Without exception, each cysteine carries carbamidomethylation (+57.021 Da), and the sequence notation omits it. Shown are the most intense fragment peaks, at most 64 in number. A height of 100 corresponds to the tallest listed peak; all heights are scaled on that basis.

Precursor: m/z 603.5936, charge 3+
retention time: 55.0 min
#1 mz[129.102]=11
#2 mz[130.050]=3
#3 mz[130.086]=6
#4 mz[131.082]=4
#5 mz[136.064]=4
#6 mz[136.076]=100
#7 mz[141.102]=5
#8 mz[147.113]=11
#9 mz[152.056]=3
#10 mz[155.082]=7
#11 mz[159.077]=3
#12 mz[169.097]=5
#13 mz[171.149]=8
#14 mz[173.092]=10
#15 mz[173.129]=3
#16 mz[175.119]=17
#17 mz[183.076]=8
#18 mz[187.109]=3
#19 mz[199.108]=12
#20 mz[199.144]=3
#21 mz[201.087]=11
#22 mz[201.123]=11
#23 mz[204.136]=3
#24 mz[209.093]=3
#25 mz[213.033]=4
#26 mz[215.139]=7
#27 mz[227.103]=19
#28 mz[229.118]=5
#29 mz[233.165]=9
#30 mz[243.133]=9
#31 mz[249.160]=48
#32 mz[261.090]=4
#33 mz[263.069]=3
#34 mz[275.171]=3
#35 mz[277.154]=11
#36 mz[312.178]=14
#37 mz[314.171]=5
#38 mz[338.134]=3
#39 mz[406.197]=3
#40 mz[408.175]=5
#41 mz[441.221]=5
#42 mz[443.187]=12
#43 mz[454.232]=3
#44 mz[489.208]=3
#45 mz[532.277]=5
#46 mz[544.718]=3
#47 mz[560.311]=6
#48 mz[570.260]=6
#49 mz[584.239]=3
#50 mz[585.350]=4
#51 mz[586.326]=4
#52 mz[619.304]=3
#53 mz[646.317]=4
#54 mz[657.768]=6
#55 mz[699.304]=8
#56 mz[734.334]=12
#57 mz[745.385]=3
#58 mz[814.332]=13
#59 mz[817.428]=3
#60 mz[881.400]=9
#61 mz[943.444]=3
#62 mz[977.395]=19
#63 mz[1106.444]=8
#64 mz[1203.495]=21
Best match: YLEAEPEYDEEEHR
Match confidence: 0.99
Close rivals: none found
Modified residues: none | Chemical formula: C78H109N19O31 | Calculated monoisotopic mass: 1807.7537 Da | Precursor error: +2.9 ppm | Backbone bonds with an ion: 11 of 13 | Source protein: Vitellogenin-6 (vit-6, P18948) | Position in protein: 1082-1095 | Species: Caenorhabditis elegans | Order not shown by the fragments: Y1-L2, A4-E5
Explained peaks:
#1 mz[129.102]=11 [unassigned]
#2 mz[130.050]=3 [unassigned]
#3 mz[130.086]=6 [unassigned]
#4 mz[131.082]=4 [unassigned]
#5 mz[136.064]=4 [unassigned]
#6 mz[136.076]=100 [imm. Y]
#7 mz[141.102]=5 [unassigned]
#8 mz[147.113]=11 [unassigned]
#9 mz[152.056]=3 [unassigned]
#10 mz[155.082]=7 [unassigned]
#11 mz[159.077]=3 [unassigned]
#12 mz[169.097]=5 [unassigned]
#13 mz[171.149]=8 [unassigned]
#14 mz[173.092]=10 [EA-CO internal]
#15 mz[173.129]=3 [unassigned]
#16 mz[175.119]=17 [y1]
#17 mz[183.076]=8 [EA-H2O internal]
#18 mz[187.109]=3 [unassigned]
#19 mz[199.108]=12 [EP-CO internal]
#20 mz[199.144]=3 [unassigned]
#21 mz[201.087]=11 [EA internal]
#22 mz[201.123]=11 [unassigned]
#23 mz[204.136]=3 [unassigned]
#24 mz[209.093]=3 [EP-H2O internal]
#25 mz[213.033]=4 [unassigned]
#26 mz[215.139]=7 [LE-CO internal]
#27 mz[227.103]=19 [EP internal]
#28 mz[229.118]=5 [unassigned]
#29 mz[233.165]=9 [unassigned]
#30 mz[243.133]=9 [LE internal]
#31 mz[249.160]=48 [a2]
#32 mz[261.090]=4 [unassigned]
#33 mz[263.069]=3 [unassigned]
#34 mz[275.171]=3 [unassigned]
#35 mz[277.154]=11 [b2]
#36 mz[312.178]=14 [y2]
#37 mz[314.171]=5 [LEA internal]
#38 mz[338.134]=3 [unassigned]
#39 mz[406.197]=3 [b3]
#40 mz[408.175]=5 [unassigned]
#41 mz[441.221]=5 [y3]
#42 mz[443.187]=12 [unassigned]
#43 mz[454.232]=3 [unassigned]
#44 mz[489.208]=3 [unassigned]
#45 mz[532.277]=5 [unassigned]
#46 mz[544.718]=3 [y8-H2O^2]
#47 mz[560.311]=6 [unassigned]
#48 mz[570.260]=6 [y4]
#49 mz[584.239]=3 [unassigned]
#50 mz[585.350]=4 [unassigned]
#51 mz[586.326]=4 [unassigned]
#52 mz[619.304]=3 [unassigned]
#53 mz[646.317]=4 [unassigned]
#54 mz[657.768]=6 [y10-H2O^2]
#55 mz[699.304]=8 [y5]
#56 mz[734.334]=12 [unassigned]
#57 mz[745.385]=3 [unassigned]
#58 mz[814.332]=13 [y6]
#59 mz[817.428]=3 [unassigned]
#60 mz[881.400]=9 [unassigned]
#61 mz[943.444]=3 [unassigned]
#62 mz[977.395]=19 [y7]
#63 mz[1106.444]=8 [y8]
#64 mz[1203.495]=21 [y9]

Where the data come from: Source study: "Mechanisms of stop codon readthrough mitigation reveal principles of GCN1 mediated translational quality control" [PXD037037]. Organisms in this study: Caenorhabditis elegans and Homo sapiens. Proteins were proteolysed with trypsin. Fragment spectra were generated by HCD and measured on Q Exactive HF.